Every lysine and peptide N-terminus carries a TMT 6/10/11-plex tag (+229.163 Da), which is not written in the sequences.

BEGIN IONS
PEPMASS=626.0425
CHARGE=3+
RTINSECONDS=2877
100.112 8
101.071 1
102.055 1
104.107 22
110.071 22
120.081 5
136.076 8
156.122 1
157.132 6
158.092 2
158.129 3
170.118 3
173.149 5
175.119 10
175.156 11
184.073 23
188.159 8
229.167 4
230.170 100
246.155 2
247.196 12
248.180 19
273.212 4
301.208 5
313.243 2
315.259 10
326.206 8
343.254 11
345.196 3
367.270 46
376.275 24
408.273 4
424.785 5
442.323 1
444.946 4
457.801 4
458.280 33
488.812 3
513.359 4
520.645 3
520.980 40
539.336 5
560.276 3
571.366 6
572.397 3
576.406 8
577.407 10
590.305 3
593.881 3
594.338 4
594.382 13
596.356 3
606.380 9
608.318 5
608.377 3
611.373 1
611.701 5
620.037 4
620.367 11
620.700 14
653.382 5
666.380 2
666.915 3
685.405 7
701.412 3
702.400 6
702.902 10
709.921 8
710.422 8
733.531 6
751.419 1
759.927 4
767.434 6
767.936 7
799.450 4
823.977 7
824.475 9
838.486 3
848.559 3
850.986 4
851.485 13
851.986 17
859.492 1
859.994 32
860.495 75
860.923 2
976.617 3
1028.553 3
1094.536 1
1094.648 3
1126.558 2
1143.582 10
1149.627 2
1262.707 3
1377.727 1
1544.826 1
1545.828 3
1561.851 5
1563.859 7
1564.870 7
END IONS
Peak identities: 376.275 -> y1, 733.531 -> y2, 367.270 -> y2^2+, 848.559 -> y3, 424.785 -> y3^2+, 976.617 -> y4, 488.812 -> y4^2+, 539.336 -> y5^2+, 596.356 -> y6^2+, 653.382 -> y7^2+, 709.921 -> y8^2+, 767.434 -> y9^2+, 343.254 -> b1, 458.280 -> b2, 571.366 -> b3, 685.405 -> b4, 799.450 -> b5, 1028.553 -> b7, 1143.582 -> b8, 701.412 -> y8-17^2+, 1126.558 -> b8-17, 315.259 -> a1, 620.037 -> prec-18^3+, 620.367 -> prec-17^3+, 702.400 -> internal-TQDK, 101.071 -> Q immonium, 230.170 -> intact tag, 620.700 -> prec-17^3+ 13C, 710.422 -> y8^2+ 13C, 767.936 -> y9^2+ 13C
Matches:
  LDINNTQDKK [confident, 99%]
PTMs: only the fixed ones | Precursor mass error: +1.2 ppm | Bond coverage: 9 of 9 | Protein's organism: Plasmodium falciparum | Stretches of unproven order: none

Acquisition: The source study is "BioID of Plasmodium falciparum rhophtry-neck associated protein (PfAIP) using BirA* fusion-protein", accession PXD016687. The sample originates from Plasmodium falciparum. Digest: trypsin.